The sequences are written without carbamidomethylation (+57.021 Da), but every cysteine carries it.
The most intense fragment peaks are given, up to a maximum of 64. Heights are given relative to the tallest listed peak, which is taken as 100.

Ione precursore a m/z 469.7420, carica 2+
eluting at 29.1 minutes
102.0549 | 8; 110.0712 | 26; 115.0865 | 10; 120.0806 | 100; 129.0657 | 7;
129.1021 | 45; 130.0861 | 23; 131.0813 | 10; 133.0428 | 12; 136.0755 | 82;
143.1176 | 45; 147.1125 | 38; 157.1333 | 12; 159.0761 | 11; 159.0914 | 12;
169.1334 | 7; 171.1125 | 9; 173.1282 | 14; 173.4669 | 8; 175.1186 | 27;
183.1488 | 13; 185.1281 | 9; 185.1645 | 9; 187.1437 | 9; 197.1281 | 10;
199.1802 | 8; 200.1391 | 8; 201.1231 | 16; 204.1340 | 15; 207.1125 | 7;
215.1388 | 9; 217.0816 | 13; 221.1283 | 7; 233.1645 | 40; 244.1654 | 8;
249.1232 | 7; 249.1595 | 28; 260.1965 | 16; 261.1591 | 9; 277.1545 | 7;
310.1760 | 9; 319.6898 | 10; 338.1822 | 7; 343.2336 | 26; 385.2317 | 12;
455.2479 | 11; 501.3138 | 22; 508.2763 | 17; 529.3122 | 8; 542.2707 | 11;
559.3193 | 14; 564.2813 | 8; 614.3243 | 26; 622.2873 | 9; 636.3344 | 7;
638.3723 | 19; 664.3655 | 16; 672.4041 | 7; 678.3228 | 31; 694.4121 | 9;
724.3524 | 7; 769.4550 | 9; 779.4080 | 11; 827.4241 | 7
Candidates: {"FLNLM[Oxidation]ER": "35%"}
Neutral mass: 937.469 Da
Assigned peaks:
imm(E)	102.0549
imm(F)	120.0806
y1	175.1186
a2	233.1645
b2	261.1591
y4	564.2813
y5-CH4SO	614.3243
y5	678.3228

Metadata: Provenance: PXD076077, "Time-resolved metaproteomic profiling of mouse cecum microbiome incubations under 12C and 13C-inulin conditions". The digestion used trypsin. Setup: Orbitrap Fusion, HCD.